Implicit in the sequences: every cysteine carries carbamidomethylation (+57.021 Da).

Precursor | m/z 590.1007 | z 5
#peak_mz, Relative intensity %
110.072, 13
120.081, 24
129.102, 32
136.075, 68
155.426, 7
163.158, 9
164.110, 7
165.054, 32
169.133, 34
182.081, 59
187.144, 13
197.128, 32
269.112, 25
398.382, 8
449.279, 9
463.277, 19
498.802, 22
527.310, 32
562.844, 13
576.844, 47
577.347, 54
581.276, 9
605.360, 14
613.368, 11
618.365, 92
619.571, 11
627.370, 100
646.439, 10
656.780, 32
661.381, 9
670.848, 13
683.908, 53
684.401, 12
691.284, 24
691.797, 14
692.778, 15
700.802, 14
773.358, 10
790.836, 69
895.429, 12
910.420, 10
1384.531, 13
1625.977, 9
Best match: IRAKKDNVAGVTLPVFEHYHEGTDSY
Estimated probability: 90%
Other possibilities: none close
Elemental formula: C132H200N36O41
Theoretical neutral mass: 2945.4672 Da
Mass error: -0.0 ppm
Species: Homo sapiens
Neutral mass: 2945.467 Da
Specificity: one end was not made by the enzyme
Peak labels:
ion	m/z
imm H	110.07
imm F	120.08
imm Y	136.08
internal PV-CO	169.13
y1	182.08
internal PV	197.13
y2	269.11
b8 2+	463.28
b9 2+	498.80
b10 2+	527.31
b11 2+	576.84
b11 2+ iso1	577.35
b12-H2O 2+	618.37
b12 2+	627.37
b13 2+	683.91
y11 2+	692.78
internal PVFEHY	773.36
y13 2+	790.84
y11	1384.53

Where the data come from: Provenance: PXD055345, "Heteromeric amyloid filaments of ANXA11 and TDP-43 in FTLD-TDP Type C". Organism(s): Homo sapiens. Sarkosyl-insoluble filaments were extracted from cortex of individuals with FTLD-TDP Type C and analysed by chymotryptic peptide mass spectrometry. The aim was to identify the proteins that make up the filaments, including ANXA11 together with TDP-43. Runs are STAGE-tip peptide fractions from two individuals. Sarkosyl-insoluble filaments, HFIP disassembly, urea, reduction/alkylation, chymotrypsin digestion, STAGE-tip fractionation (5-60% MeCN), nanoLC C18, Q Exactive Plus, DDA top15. Conditions of this sample: material: prefrontal cortex, sarkosyl-insoluble filament extract; clinical group: FTLD-TDP type C; extract: sarkosyl-insoluble, chymotrypsin digest; fraction: 2. Digestion protease: chymotrypsin. The spectra come from Q Exactive Plus, and fragmentation was by HCD.